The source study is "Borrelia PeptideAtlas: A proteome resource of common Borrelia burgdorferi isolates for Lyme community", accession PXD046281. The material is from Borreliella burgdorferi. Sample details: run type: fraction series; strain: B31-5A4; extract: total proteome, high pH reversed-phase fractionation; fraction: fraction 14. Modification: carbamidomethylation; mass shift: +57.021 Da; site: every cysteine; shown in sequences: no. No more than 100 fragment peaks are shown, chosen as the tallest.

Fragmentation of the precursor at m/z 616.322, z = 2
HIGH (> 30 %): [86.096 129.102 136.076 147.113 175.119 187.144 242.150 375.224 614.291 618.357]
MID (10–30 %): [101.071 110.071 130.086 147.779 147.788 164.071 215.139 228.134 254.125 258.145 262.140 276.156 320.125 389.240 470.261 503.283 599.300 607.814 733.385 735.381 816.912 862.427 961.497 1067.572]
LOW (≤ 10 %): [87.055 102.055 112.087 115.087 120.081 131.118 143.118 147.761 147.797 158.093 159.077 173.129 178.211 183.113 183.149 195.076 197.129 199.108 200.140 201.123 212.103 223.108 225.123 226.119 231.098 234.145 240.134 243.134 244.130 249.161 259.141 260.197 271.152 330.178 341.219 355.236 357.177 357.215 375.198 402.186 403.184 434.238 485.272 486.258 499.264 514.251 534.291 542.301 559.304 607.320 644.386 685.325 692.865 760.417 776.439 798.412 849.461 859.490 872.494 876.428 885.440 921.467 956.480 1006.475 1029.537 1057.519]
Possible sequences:
1. (ac)-N(deam)TNSRLNIEK | highly likely, 85%
2. (ac)-NTN(deam)SRLNIEK | less likely, 5%
3. (ac)-NTNSRLNIEK via the M+1 peak | less likely, 5%
Molecular formula: C50H86N16O20; Theoretical neutral mass: 1230.6204 Da; Explained intensity: 25%; Bonds covered: 4 of 9; Order not fixed by the main ion series: N1-L6
Explained peaks for the first candidate: 147.113 [y1], 276.156 [y2], 389.240 [y3], 503.283 [y4], 956.480 [b8], 129.102 [y1-H2O], 130.086 [y1-NH3], 258.145 [y2-H2O], 485.272 [y4-H2O], 486.258 [y4-NH3], 231.098 [a2], 86.096 [Imm-L/I], 87.055 [Imm-N], 102.055 [Imm-E], 112.087 [Imm-R-NH3]